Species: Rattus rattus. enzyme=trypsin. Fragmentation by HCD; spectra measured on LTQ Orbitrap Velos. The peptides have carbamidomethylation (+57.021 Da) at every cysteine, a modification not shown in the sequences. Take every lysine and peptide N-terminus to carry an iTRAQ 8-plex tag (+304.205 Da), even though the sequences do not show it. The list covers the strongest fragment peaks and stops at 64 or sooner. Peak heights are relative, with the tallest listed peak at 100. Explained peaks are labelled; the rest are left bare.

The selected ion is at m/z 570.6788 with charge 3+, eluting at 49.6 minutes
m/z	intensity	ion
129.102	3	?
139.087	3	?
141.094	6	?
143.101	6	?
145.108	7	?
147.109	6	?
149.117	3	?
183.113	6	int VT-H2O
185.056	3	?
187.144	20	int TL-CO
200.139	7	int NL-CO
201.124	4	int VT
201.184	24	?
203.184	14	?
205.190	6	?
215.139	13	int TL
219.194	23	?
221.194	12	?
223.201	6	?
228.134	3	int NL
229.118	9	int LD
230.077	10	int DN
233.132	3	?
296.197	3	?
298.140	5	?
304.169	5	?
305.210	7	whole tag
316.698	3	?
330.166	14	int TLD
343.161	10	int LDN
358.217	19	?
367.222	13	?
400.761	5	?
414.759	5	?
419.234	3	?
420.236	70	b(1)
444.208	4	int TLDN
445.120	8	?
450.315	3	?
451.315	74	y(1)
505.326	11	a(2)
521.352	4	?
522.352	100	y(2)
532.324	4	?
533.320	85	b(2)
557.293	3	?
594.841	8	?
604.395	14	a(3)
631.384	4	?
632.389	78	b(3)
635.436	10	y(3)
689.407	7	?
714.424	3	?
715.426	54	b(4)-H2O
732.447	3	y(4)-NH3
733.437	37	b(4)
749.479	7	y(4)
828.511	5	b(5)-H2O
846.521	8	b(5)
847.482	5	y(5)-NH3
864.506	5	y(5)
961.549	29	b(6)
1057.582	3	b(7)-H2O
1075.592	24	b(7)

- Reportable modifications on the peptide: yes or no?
  No modification to report.

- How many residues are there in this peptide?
  The peptide has 10 residues.

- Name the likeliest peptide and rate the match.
  DLVTLDNLAK - confident

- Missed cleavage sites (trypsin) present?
  The peptide contains none.

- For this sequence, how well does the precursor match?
  The m/z should be 570.6801 in theory, so the error is -2.3 ppm.

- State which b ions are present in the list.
  b1, b2, b3, b4, b5, b6 and b7.